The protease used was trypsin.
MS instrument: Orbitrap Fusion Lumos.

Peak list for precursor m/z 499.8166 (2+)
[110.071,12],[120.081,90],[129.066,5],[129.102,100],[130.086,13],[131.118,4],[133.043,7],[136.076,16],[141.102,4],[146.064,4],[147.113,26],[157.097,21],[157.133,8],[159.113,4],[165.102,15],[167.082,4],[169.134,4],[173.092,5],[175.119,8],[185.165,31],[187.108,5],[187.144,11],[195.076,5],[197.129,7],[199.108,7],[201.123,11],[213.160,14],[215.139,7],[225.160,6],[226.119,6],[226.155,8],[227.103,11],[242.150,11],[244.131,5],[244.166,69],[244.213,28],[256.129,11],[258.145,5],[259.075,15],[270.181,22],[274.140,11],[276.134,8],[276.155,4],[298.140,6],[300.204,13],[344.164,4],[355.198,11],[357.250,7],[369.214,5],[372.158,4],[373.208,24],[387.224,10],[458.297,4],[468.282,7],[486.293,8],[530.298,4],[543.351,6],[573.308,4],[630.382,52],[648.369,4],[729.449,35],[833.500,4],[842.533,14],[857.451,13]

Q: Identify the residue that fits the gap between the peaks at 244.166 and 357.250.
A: The spacing comes out at 113.084. That corresponds to leucine or isoleucine (L/I), residue mass 113.084.

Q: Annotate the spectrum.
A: 147.113 -> y1 +K, 244.166 -> y2 +P, 357.250 -> y3 +I, 543.351 -> y5 +SV, 630.382 -> y6 +S, 729.449 -> y7 +V, 842.533 -> y8 +I, 157.097 -> b2 +GV, 270.181 -> b3 +I, 130.086 -> y1-NH3, 226.155 -> y2-H2O, 129.102 -> a2, 159.113 -> internal VS-CO, 185.165 -> internal VI-CO, 187.108 -> internal VS, 213.160 -> internal VI, 256.129 -> internal VSS-H2O, 274.140 -> internal VSS, 373.208 -> internal VSSV, 387.224 -> internal IVSS

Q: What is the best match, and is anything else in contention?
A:
- GVIVSSVIPK: 99%

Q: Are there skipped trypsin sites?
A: There are none.

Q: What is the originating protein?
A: Ras GTPase activating protein, putative (EHI_035800, C4LY07), residues 705 to 714.

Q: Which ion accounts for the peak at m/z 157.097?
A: Peak m/z 157.097 -> b2: the first 2 residues (GV), charge 1+.